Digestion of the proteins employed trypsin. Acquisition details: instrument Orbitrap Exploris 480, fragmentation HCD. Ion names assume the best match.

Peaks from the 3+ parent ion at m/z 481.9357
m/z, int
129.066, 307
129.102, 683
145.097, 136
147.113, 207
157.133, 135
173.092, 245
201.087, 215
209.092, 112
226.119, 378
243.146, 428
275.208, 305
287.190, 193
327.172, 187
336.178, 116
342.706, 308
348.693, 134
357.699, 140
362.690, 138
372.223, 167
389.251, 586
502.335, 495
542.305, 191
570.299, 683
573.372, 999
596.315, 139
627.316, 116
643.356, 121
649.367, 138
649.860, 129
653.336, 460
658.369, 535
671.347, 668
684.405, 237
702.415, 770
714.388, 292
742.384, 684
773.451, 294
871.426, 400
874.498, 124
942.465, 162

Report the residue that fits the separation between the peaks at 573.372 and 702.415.
The spacing of 129.043 matches glutamate (E), whose residue mass is 129.043.

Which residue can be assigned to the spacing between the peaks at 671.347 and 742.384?
Difference 71.037, in line with alanine (A) (residue mass 71.037).

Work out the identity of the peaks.
573.372  y5
702.415  y6
742.384  b8
570.299  b6
129.102  y1-18
671.347  b7
389.251  y3
658.369  y12(2+)
502.335  y4
653.336  b7-18
243.146  NK internal
871.426  b9
342.706  y6-18(2+)
129.066  b2
275.208  y2
773.451  y7
714.388  a8
173.092  TA internal
684.405  y6-18
201.087  AE internal
147.113  y1
287.190  y5(2+)
542.305  a6
327.172  b7-18(2+)
372.223  y3-17
942.465  b10
649.367  y12-18(2+)
362.690  b8-18(2+)
145.097  TA-28 internal
649.860  y12-17(2+)
874.498  y8
643.356  a7
336.178  b7(2+)

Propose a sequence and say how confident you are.
GAGRVETAEAINKK
Certainty: 99%
Could also be: none in contention

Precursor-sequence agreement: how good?
The calculated m/z is 481.9353, so the error is +0.8 ppm.

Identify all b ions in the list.
b2, b6, b7, b8, b9 and b10.